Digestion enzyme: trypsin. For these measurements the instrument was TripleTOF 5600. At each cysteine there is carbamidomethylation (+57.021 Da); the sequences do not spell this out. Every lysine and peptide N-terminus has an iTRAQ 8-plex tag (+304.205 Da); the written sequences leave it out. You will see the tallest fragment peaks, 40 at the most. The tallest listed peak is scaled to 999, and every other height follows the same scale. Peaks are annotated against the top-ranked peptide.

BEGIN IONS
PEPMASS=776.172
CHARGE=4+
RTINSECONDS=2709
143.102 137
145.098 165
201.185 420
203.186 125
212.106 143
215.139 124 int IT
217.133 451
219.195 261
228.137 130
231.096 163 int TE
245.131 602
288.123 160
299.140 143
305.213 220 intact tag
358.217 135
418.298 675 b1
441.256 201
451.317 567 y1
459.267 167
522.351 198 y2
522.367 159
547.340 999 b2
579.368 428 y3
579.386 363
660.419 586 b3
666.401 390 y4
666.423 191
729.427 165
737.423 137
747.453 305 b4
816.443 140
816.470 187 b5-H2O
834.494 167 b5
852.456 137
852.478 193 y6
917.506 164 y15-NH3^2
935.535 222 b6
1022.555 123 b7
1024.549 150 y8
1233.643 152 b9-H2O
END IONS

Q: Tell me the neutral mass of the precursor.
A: First m/z − 1.00728, then × 4: 3100.659 Da.

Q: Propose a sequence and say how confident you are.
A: IELSSTSQTEINLPFITADASGAK
Confidence: 99%

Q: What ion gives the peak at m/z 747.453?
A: The peak at m/z 747.453 comes from b4, that is, the first 4 residues (IELS), charge 1+.

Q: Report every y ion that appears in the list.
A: y1, y2, y3, y4, y6 and y8.

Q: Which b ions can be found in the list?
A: b1, b2, b3, b4, b5, b6 and b7.

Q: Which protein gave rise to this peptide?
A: Heat shock 70 kDa protein, mitochondrial (Ahy_A10g050887, A0A445BAR6), residues 311 to 334; number of other genes with the same peptide: 3.